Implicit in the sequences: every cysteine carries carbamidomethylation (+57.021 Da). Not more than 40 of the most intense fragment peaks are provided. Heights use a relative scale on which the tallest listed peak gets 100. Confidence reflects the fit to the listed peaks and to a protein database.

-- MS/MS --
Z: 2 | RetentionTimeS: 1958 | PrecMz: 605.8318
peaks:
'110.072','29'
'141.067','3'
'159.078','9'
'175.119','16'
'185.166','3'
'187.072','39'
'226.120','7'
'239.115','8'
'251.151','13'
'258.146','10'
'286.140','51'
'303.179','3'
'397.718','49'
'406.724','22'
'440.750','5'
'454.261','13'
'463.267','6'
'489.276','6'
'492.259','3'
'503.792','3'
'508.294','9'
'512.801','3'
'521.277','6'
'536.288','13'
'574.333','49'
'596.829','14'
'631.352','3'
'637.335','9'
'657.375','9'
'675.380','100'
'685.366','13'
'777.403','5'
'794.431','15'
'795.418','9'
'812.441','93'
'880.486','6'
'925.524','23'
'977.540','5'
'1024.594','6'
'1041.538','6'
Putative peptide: GEVIHTGTLQR (confident)
Calculated monoisotopic mass: 1209.6466 Da
Precursor error: +2.0 ppm
Intensity explained: 90%
Measured neutral mass: 1209.649 Da
Residues whose order the peaks leave open: G1-E2, G7-L9
Ions assigned:
110.072,Imm-H
159.078,a2
175.119,y1
187.072,b2
239.115,internal HT
251.151,internal IH
258.146,a3
286.140,b3
303.179,y2
397.718,y7-H2O^2
406.724,y7^2
454.261,y8-H2O^2
463.267,y8^2
503.792,y9-H2O^2
508.294,a5
512.801,y9^2
536.288,b5
574.333,y5
596.829,p-H2O^2
637.335,b6
657.375,y6-H2O
675.380,y6
794.431,y7-H2O
795.418,y7-NH3
812.441,y7
925.524,y8
1024.594,y9

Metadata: The sample comes from Homo sapiens. Which fragmentation method? HCD.